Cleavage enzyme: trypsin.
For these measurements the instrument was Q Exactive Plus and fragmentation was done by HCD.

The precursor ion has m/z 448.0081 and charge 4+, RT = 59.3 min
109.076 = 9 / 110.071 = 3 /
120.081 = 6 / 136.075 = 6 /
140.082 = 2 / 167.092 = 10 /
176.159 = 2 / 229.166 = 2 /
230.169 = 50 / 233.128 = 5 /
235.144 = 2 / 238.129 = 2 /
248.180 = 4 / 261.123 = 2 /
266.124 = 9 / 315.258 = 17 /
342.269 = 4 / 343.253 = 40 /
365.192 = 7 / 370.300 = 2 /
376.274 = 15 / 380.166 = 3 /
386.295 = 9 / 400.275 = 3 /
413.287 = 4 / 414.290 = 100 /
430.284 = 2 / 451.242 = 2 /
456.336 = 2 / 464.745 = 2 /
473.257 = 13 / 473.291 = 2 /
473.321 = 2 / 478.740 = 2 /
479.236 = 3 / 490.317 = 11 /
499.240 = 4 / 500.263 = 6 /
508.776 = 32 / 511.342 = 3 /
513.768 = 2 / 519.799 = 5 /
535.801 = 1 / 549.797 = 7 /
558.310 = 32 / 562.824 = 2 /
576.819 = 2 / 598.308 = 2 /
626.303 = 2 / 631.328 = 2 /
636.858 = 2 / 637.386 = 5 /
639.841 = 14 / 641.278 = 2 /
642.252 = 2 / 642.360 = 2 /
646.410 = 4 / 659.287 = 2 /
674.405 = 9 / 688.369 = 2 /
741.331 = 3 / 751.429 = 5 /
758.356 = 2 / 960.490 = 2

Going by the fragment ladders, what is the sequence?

At charge 4+, a precursor m/z of 448.0081 gives a neutral mass of 1788.003 Da.

y ions read from the C-terminal end; the starting point is water plus a proton (19.018):
y1 376.274: +357.256 = K(+229.16)
y2 490.317: +114.043 = N
y3 637.386: +147.069 = F
y4 751.429: +114.043 = N
Spacing between the final y ion and MH+: 1037.58 = a gap, left open

The b series goes from the N-terminus, and its starting value is a proton (1.007):
b1 343.253: +342.246 = L/I with the terminal +229.16
b2 414.290: +71.037 = A
b3 511.342: +97.052 = P
b4 674.405: +163.063 = Y

Across the two ladders, b 674.405 to the complement of y 751.429: 364.18 = a gap, left open

What the steps support is (tmt)-LAPY[364.18]NFNK(tmt); they leave the rest open. Leu and Ile weigh the same, so both are written L.

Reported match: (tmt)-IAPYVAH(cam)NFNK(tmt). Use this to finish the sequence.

364.18 Da is VAH(cam), whose residues add up to 364.186.
Calculated mass 1788.009 Da; observed 1788.003 Da.

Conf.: good
Identified fragments:
  376.274 y1
  490.317 y2
  637.386 y3
  751.429 y4
  473.257 y5²⁺
  508.776 y6²⁺
  558.310 y7²⁺
  639.841 y8²⁺
  688.369 y9²⁺
  343.253 b1
  414.290 b2
  511.342 b3
  674.405 b4
  519.799 b7²⁺
  576.819 b8²⁺
  473.291 y2-NH3
  464.745 y5-NH3²⁺
  500.263 y6-NH3²⁺
  549.797 y7-NH3²⁺
  631.328 y8-NH3²⁺
  315.258 a1
  386.295 a2
  646.410 a4
  233.128 int(PY-CO)
  238.129 int(AH(cam)-CO)
  261.123 int(PY)
  266.124 int(AH(cam))
  365.192 int(VAH(cam))
  380.166 int(AH(cam)N)
  479.236 int(VAH(cam)N)
  110.071 imm H
  120.081 imm F
  136.075 imm Y
  230.169 tag ion